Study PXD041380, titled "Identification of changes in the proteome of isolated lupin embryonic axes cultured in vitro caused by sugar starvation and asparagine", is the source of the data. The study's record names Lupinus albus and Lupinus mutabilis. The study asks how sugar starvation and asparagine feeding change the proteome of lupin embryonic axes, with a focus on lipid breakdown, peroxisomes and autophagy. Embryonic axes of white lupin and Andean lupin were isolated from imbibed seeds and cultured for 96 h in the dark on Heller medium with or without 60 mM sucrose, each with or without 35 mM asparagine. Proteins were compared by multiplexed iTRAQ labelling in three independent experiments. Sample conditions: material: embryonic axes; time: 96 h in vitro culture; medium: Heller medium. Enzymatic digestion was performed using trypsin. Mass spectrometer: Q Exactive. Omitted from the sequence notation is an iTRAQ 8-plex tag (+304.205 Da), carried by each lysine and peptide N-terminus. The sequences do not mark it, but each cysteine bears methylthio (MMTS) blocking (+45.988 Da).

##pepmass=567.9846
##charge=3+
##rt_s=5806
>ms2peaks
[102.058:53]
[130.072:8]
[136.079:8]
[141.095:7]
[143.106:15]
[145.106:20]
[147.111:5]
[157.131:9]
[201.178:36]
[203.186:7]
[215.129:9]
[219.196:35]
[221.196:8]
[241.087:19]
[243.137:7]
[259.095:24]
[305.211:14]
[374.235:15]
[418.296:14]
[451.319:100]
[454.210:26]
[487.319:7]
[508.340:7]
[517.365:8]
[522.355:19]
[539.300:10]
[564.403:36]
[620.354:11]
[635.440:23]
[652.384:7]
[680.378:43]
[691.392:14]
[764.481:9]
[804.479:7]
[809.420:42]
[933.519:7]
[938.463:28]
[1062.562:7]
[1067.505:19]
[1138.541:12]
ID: CLLEEEAIK - very strong, 99%
Chemical formula: C60[13C]14H128N16[15N]2O22S2
Calculated mass: 1700.9302 Da
Intensity explained: 54%
Observed mass: 1700.932 Da
Order not shown by the fragments: none
Annotated peaks: EE internal 259.095, tag ion 305.211, y4-NH3++ 374.235, y1 451.319, b1 454.210, a2 539.300, y2 564.403, y3 635.440, a3 652.384, b3 680.378, y4 764.481, b4 809.420, b5 938.463, b6 1067.505, b7 1138.541